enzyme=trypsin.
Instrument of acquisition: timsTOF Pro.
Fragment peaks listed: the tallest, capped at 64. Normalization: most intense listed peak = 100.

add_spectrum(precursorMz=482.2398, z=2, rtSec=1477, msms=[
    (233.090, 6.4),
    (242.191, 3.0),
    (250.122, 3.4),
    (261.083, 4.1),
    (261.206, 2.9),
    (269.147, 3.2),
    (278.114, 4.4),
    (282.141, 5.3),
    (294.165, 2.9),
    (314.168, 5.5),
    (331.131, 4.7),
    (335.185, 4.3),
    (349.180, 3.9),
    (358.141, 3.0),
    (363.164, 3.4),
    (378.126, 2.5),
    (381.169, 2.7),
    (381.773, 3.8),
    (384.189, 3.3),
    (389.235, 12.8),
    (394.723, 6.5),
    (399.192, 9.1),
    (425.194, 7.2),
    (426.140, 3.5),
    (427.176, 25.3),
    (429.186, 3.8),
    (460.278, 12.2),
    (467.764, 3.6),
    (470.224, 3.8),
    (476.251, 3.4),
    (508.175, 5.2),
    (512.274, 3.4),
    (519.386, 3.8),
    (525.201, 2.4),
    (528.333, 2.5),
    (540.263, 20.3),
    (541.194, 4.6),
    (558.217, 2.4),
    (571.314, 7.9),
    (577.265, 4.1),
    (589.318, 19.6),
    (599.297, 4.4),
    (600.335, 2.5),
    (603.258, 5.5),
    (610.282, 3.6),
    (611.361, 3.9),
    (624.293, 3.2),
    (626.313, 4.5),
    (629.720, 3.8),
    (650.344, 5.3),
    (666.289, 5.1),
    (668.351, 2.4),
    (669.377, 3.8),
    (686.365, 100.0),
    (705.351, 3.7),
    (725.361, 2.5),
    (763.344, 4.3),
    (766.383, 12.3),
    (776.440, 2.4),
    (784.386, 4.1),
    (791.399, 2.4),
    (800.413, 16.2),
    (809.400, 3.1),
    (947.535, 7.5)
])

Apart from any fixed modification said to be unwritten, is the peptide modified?
None.

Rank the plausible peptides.
- YNPEAELK: 99%

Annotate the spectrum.
389.235 is y3+ | 460.278 is y4+ | 589.318 is y5+ | 686.365 is y6+ | 800.413 is y7+ | 278.114 is b2+ | 571.314 is y5-H2O+ | 668.351 is y6-H2O+ | 261.083 is b2-NH3+ | 358.141 is b3-NH3+ | 558.217 is b5-NH3+ | 250.122 is a2+ | 314.168 is internal-AEL | 540.263 is internal-PEAEL

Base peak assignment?
Peak m/z 686.365 -> y6+: the last 6 residues (PEAELK), charge 1+.

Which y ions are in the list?
y3, y4, y5, y6 and y7.

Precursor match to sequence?
The calculated m/z comes out at 482.2427, for an error of -6.1 ppm.